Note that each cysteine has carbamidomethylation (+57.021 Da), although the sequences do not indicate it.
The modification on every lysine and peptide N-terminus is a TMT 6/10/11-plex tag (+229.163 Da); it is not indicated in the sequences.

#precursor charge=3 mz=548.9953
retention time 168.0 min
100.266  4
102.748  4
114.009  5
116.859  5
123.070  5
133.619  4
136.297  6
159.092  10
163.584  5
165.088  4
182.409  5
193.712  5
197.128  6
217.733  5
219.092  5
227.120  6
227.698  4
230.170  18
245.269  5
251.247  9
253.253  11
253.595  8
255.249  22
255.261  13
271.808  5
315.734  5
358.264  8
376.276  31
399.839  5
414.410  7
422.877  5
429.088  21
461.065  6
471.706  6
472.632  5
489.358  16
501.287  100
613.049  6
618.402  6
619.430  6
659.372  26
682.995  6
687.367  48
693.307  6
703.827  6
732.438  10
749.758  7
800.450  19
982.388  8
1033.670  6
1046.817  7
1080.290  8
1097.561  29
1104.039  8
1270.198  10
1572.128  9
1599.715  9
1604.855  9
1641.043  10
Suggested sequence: GVDWILNEIK
Assignment confidence: confident, 99%
PTMs: only the fixed ones; Precursor mass error: -0.7 ppm; Share of listed intensity explained: 45%; Cleavages seen: 7 of 9; From protein: NADH dehydrogenase [ubiquinone] flavoprotein 1, mitochondrial (NDUFV1, A0A3Q2DAU1)
Matched peaks:
100.266  4 [?]
102.748  4 [?]
114.009  5 [?]
116.859  5 [?]
123.070  5 [?]
133.619  4 [?]
136.297  6 [?]
159.092  10 [Imm-W]
163.584  5 [?]
165.088  4 [?]
182.409  5 [?]
193.712  5 [?]
197.128  6 [?]
217.733  5 [?]
219.092  5 [?]
227.120  6 [?]
227.698  4 [?]
230.170  18 [cleaved tag]
245.269  5 [?]
251.247  9 [?]
253.253  11 [?]
253.595  8 [?]
255.249  22 [?]
255.261  13 [?]
271.808  5 [?]
315.734  5 [?]
358.264  8 [a(2)]
376.276  31 [y(1)]
399.839  5 [?]
414.410  7 [?]
422.877  5 [?]
429.088  21 [?]
461.065  6 [?]
471.706  6 [?]
472.632  5 [?]
489.358  16 [y(2)]
501.287  100 [b(3)]
613.049  6 [?]
618.402  6 [y(3)]
619.430  6 [?]
659.372  26 [a(4)]
682.995  6 [?]
687.367  48 [b(4)]
693.307  6 [?]
703.827  6 [?]
732.438  10 [y(4)]
749.758  7 [?]
800.450  19 [b(5)]
982.388  8 [?]
1033.670  6 [?]
1046.817  7 [?]
1080.290  8 [?]
1097.561  29 [?]
1104.039  8 [?]
1270.198  10 [?]
1572.128  9 [?]
1599.715  9 [?]
1604.855  9 [?]
1641.043  10 [?]

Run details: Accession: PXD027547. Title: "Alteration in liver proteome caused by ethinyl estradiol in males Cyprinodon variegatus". Source species: Cyprinodon variegatus. Sample conditions: run type: fraction series; material: liver; sex: male; TMT mix: 5 ethinyl estradiol 100 ng/L pools and 5 solvent control (DMSO) pools; time: 7 days exposure. Protein digestion was performed with trypsin. Which instrument? LTQ Orbitrap Elite.